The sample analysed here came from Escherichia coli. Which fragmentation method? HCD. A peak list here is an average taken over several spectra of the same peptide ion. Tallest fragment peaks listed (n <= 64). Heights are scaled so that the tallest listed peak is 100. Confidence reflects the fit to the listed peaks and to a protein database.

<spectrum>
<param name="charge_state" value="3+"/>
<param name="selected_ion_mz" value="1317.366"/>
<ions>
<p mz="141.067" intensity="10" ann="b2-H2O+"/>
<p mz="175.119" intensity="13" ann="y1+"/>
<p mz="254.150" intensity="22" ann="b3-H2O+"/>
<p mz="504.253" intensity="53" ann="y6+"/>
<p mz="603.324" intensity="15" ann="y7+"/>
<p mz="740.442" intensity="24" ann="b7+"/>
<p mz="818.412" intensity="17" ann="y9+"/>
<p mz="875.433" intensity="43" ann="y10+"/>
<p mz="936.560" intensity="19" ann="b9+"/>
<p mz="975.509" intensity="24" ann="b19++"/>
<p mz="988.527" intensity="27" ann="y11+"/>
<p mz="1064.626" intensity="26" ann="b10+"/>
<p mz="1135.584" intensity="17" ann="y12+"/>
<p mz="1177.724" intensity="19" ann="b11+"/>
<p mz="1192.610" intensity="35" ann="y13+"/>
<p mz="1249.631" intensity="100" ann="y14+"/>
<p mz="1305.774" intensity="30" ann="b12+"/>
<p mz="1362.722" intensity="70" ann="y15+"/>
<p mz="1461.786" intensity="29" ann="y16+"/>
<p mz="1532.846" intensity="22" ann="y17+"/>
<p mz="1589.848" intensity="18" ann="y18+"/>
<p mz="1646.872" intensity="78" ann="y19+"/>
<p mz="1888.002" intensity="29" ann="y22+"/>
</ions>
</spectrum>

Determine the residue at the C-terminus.
Arginine, i.e. R.

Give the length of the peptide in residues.
42 residues.

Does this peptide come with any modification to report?
The answer is no.

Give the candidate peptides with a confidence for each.
GTIVNVRPVQIQGGDDSNVIGAIGGAVLGGFLGNTVGGGTGR
Estimated confidence: high

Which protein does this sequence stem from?
Outer membrane lipoprotein SlyB (slyB, P0A905), residues 43 to 84.

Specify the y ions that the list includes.
y1, y6, y7, y9, y10, y11, y12, y13, y14, y15, y16, y17, y18, y19 and y22.

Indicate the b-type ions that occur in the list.
b7, b9, b10, b11, b12 and b19.

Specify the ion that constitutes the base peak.
You are looking at y14+ at m/z 1249.631, which corresponds to the last 14 residues (GGFLGNTVGGGTGR), charge 1+.